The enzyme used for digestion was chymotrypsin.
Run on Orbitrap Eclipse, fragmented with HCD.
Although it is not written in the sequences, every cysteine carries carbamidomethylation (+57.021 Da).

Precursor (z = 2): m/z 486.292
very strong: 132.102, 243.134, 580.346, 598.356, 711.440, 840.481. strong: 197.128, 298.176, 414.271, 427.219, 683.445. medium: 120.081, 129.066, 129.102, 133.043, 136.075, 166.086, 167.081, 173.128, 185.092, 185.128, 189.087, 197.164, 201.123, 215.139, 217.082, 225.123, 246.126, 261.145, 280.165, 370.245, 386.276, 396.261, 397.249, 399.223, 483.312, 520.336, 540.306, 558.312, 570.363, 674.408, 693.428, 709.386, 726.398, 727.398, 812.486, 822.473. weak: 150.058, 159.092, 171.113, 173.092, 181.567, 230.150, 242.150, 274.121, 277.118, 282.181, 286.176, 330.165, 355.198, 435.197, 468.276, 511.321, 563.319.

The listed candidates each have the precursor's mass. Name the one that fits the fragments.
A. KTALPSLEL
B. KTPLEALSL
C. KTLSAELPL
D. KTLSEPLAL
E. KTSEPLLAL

A fits best. Counting the matched b and y ions gives 9 for A, 3 for B, 3 for C, 3 for D and 3 for E.

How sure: near certain, 99%
Peak labels:
132.10 → y1
261.15 → y2
558.31 → y5
230.15 → b2
414.27 → b4
511.32 → b5
598.36 → b6
711.44 → b7
840.48 → b8
243.13 → y2-H2O
540.31 → y5-H2O
396.26 → b4-H2O
580.35 → b6-H2O
693.43 → b7-H2O
822.47 → b8-H2O
386.28 → a4
570.36 → a6
683.45 → a7
812.49 → a8
167.08 → int PS-H2O
173.09 → int TA
173.13 → int SL-CO
185.09 → int PS
185.13 → int AL
201.12 → int SL
280.17 → int LPS-H2O
282.18 → int ALP
286.18 → int TAL
298.18 → int LPS
330.17 → int SLE
427.22 → int PSLE